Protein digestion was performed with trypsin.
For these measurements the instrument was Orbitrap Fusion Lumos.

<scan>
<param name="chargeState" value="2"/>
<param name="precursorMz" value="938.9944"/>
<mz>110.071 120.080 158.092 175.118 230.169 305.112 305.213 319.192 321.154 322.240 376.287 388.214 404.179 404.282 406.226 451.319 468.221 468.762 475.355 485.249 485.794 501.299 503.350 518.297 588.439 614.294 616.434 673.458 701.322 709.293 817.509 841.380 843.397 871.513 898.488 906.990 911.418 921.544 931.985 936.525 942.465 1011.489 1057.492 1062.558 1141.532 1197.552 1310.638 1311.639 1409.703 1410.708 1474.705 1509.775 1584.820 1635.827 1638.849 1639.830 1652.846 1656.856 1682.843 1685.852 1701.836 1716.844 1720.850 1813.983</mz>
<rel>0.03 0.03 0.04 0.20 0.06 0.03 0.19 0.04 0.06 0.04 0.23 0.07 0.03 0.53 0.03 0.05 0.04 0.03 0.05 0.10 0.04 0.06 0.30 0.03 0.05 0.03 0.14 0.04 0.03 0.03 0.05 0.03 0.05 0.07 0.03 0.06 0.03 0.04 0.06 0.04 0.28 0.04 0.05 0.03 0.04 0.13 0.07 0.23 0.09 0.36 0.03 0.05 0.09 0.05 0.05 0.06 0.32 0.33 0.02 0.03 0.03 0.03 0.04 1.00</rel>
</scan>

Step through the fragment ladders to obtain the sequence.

Charge 2+ and m/z 938.9944 put the neutral mass of the precursor at 1875.974 Da.

From the C-terminus, the y series, with water plus one proton (19.018) as its origin:
y1 175.118: +156.100 = R
y3 485.249: +310.131 = a gap that could be F + Y
y4 614.294: +129.045 = E
y5 701.322: +87.028 = S
y7 843.397: +142.075 = a mass that would fit A + A
y8 942.465: +99.068 = V
y9 1057.492: +115.027 = D
Last y -> MH+ (whole peptide): 819.49 = a stretch of undetermined residues

Stepping through the b ions from the N-terminus, beginning from a proton (1.007):
b1 404.282: +403.275 = V with the terminal +304.21
b2 503.350: +99.068 = V
b3 616.434: +113.084 = L/I
b4 673.458: +57.024 = G

Joining the ladders at b 673.458 and y 1057.492: 147.04 = M(+15.99)

Together the steps give (+304.21)-VVLGM(+15.99)DV<142.075>SE<310.131>R, with each open stretch written as its mass. Leu and Ile weigh the same, so both are written L.

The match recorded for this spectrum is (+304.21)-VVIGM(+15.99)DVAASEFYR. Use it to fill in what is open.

AA accounts for the 142.075 gap (calc. 142.074).
FY accounts for the 310.131 gap (calc. 310.132).
Whole peptide: calculated 1875.973 Da, measured 1875.974.

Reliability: near certain
Annotation: 175.118 -> y1 +R, 485.249 -> y3 +FY, 614.294 -> y4 +E, 701.322 -> y5 +S, 843.397 -> y7 +AA, 942.465 -> y8 +V, 1057.492 -> y9 +D, 404.282 -> b1 +(+304.21)-V, 503.350 -> b2 +V, 616.434 -> b3 +I, 673.458 -> b4 +G, 158.092 -> y1-NH3, 321.154 -> y2-NH3, 468.221 -> y3-NH3, 1197.552 -> y11-CH4SO, 1310.638 -> y12-CH4SO, 1409.703 -> y13-CH4SO, 871.513 -> b6-CH4SO, 376.287 -> a1, 475.355 -> a2, 588.439 -> a3, 906.990 -> precursor-CH4SO^2, 120.080 -> Imm-F, 305.213 -> intact tag